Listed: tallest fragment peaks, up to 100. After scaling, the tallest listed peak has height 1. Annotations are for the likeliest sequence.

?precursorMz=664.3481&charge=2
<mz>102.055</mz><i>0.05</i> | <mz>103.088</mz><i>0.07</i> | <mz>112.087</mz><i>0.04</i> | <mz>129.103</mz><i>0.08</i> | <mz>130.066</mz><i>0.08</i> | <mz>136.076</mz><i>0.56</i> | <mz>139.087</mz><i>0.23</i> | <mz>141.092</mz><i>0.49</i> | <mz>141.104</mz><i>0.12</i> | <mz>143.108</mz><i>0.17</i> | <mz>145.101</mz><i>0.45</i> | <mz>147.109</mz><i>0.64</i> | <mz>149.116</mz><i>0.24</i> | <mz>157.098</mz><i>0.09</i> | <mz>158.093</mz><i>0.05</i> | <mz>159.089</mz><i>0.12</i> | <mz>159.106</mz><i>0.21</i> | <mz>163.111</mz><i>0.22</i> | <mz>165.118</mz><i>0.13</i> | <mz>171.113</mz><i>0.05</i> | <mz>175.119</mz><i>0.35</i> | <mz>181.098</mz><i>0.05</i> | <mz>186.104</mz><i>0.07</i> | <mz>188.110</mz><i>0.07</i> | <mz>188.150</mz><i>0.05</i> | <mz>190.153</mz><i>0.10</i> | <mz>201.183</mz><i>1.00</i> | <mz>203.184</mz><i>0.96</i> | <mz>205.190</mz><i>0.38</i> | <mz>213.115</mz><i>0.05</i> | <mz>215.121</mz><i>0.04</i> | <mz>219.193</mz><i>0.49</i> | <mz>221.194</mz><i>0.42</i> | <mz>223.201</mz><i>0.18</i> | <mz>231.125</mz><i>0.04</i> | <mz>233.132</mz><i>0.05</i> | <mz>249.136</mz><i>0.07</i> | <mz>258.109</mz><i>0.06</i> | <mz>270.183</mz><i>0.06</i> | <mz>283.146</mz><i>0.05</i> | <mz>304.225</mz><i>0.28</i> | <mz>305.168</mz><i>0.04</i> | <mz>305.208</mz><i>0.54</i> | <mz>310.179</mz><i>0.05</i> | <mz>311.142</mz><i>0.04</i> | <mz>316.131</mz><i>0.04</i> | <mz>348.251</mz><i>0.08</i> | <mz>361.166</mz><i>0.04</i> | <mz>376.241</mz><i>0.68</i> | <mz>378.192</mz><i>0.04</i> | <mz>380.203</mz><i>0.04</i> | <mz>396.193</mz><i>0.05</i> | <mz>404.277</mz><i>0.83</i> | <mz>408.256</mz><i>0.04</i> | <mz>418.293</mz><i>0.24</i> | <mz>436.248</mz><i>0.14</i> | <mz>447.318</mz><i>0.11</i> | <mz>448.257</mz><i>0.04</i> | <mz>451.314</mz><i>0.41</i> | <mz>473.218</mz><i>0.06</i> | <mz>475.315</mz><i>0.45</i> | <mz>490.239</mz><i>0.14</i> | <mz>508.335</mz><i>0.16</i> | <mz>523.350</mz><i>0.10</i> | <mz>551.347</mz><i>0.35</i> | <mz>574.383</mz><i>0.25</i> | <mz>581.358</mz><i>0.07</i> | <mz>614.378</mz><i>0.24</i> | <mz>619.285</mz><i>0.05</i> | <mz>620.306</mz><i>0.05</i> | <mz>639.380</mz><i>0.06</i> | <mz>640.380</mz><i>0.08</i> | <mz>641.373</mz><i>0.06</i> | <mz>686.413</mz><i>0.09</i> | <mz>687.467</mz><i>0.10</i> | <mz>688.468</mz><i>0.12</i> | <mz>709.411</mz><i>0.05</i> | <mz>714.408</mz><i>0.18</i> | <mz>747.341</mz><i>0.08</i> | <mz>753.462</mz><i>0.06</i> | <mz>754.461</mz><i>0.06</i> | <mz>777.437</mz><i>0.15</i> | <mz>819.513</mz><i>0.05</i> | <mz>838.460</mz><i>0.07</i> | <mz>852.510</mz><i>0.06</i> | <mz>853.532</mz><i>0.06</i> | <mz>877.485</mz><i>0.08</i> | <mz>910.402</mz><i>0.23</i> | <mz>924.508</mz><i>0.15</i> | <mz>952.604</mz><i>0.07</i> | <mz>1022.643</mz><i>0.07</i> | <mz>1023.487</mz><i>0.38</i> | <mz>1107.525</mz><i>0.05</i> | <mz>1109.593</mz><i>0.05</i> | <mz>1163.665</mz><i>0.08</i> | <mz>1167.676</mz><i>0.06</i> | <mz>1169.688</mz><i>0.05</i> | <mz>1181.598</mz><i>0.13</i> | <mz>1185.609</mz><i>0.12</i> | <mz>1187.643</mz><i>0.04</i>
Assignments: 102.06 imm E, 112.09 imm R-NH3, 136.08 imm Y, 158.09 y1-NH3+, 175.12 y1+, 418.29 b1+, 473.22 y3-NH3+, 490.24 y3+, 581.36 b2+, 619.29 y4+, 709.41 b3+, 747.34 y5+, 838.46 b4+, 910.40 y6+
Peptide: [iTRAQ8plex]-LYQEWER
Confidence: strong, 90%
Alternatives: none found
Formula: C54[13C]7H90N15[15N]O17
Monoisotopic mass: 1326.6875 Da
Precursor error: -4.4 ppm

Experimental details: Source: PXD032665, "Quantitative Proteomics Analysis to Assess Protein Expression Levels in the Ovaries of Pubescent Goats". Source species: Capra hircus. Protein cleavage by trypsin. Analysis was carried out on Q Exactive HF.